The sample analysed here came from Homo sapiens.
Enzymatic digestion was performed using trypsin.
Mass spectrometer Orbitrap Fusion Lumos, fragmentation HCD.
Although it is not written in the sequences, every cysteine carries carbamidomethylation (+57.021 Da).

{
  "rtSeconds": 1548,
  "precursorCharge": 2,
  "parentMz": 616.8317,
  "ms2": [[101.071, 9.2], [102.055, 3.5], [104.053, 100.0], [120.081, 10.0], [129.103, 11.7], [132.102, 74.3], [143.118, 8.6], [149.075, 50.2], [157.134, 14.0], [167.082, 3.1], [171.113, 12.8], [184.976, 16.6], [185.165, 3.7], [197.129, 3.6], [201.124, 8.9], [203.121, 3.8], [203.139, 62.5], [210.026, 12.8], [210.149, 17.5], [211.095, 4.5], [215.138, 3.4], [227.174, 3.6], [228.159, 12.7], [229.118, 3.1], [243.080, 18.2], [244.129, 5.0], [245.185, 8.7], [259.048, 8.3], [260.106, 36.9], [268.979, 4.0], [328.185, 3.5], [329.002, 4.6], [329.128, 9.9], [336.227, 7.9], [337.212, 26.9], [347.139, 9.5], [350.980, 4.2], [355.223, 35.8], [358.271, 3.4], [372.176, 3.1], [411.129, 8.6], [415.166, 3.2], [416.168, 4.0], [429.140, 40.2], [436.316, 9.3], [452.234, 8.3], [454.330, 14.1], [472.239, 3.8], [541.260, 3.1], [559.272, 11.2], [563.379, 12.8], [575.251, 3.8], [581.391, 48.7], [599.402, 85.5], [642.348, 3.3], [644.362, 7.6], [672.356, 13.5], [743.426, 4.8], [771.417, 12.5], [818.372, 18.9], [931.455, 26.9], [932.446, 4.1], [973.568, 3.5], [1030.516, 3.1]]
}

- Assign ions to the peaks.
  y_1 +L (132.102) | y_2 +A (203.139) | b_2 +MQ (260.106) | b_3 +S (347.139) | b_5 +LD (575.251) | b_7 +KD (818.372) | b_8 +I (931.455) | b_9 +V (1030.516) | b_2-17 (243.080) | b_3-18 (329.128) | internal DIV (328.185) | internal LDKD (472.239) | imm Q (101.071) | imm M (104.053)

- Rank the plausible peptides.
  MQSLDKDIVAL, secure

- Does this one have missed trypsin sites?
  The count is 1, after K6.

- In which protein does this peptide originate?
  DNA topoisomerase 2-alpha (TOP2A, P11388), residues 228 to 238.